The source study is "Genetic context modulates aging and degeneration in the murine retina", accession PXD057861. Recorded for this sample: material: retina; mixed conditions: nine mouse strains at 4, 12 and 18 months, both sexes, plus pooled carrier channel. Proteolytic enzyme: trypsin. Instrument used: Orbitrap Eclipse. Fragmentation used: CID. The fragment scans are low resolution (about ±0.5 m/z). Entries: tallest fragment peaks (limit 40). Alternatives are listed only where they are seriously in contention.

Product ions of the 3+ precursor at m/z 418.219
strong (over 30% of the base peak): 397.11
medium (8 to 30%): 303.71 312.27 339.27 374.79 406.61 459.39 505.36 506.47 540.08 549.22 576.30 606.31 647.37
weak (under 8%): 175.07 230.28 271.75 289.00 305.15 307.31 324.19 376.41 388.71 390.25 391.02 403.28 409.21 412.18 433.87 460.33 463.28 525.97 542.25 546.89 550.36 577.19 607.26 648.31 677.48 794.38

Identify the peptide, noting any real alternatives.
{"(+304.21)-AEAATGEGSR": "almost certain"}

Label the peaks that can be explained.
576.30: b3, 505.36: b2 or y5, 374.79: y8²⁺ or b5²⁺, 647.37: b4, 606.31: y6, 339.27: y7²⁺, 540.08: b9²⁺, 303.71: y6²⁺, 577.19: b3 iso1, 175.07: y1, 677.48: y7, 376.41: b1, 403.28: b6²⁺, 607.26: y6 iso1, 648.31: b4 iso1

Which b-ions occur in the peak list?
b1, b3, b4, b6 and b9.

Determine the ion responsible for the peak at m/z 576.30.
m/z 576.30: b3, the first 3 residues (AEA), charge 1+.